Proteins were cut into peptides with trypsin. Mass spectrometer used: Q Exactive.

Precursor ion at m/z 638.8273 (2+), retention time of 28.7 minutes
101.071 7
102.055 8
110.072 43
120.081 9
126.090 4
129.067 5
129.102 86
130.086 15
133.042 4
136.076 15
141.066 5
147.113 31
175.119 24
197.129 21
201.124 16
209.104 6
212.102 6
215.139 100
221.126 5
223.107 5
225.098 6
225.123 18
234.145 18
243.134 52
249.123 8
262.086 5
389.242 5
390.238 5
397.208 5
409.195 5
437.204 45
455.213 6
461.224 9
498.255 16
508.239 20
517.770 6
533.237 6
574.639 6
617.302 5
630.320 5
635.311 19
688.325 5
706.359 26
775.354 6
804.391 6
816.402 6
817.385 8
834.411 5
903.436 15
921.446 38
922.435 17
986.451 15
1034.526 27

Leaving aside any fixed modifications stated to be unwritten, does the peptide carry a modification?
No, none.

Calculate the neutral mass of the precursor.
Neutral mass = 2 × (m/z − 1.00728) = 1275.640 Da.

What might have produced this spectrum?
ELLSQAHTYSK (99%)

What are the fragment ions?
101.071 [imm Q] | 102.055 [a1] | 110.072 [imm H] | 129.102 [y1-H2O] | 130.086 [y1-NH3] | 136.076 [imm Y] | 147.113 [y1] | 201.124 [int LS] | 209.104 [int AH] | 215.139 [a2] | 225.123 [b2-H2O] | 234.145 [y2] | 243.134 [b2] | 397.208 [y3] | 409.195 [y7-NH3^2] | 461.224 [y8^2] | 498.255 [y4] | 517.770 [y9^2] | 617.302 [y5-H2O] | 630.320 [parent-NH3^2] | 635.311 [y5] | 706.359 [y6] | 816.402 [y7-H2O] | 817.385 [y7-NH3] | 834.411 [y7] | 903.436 [y8-H2O] | 921.446 [y8] | 1034.526 [y9]

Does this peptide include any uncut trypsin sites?
Missed sites: 0.

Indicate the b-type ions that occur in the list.
b2.

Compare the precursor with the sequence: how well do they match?
Error in ppm: -4.6 (calculated m/z 638.8302).

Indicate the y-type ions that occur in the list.
y1, y2, y3, y4, y5, y6, y7, y8 and y9.